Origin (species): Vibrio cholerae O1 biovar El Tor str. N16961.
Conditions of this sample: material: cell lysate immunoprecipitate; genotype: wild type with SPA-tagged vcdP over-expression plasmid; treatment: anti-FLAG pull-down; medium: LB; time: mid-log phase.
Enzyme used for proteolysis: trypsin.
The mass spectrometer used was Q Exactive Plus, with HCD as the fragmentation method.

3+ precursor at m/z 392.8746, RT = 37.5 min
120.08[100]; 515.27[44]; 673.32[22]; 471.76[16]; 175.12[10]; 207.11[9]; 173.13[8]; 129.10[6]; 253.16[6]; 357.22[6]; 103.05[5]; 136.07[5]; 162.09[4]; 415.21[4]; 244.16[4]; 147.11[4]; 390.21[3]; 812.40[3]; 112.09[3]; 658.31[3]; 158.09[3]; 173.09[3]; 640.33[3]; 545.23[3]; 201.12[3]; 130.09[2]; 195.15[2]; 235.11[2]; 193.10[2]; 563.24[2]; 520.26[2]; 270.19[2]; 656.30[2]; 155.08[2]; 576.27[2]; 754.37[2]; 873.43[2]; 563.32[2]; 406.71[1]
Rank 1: FSIRPGENTR (very high)
Formula: C50H81N17O16 | Monoisotopic mass: 1175.6047 Da | Precursor error: -2.3 ppm | Bond coverage: 7 of 9 | Order taken from the database: G6-E7, N8-T9
Annotation: imm R-17 (112.09); imm F (120.08); int(PG) (155.08); y1-17 (158.09); int(SI-28) (173.13); y1 (175.12); int(SI) (201.12); a2 (207.11); b2 (235.11); int(IR) (270.19); int(SIR) (357.22); y3 (390.21); y7-17^2 (406.71); y7^2 (415.21); y8^2 (471.76); y9^2 (515.27); y5 (576.27); y6-17 (656.30); y6 (673.32); y7-17 (812.40)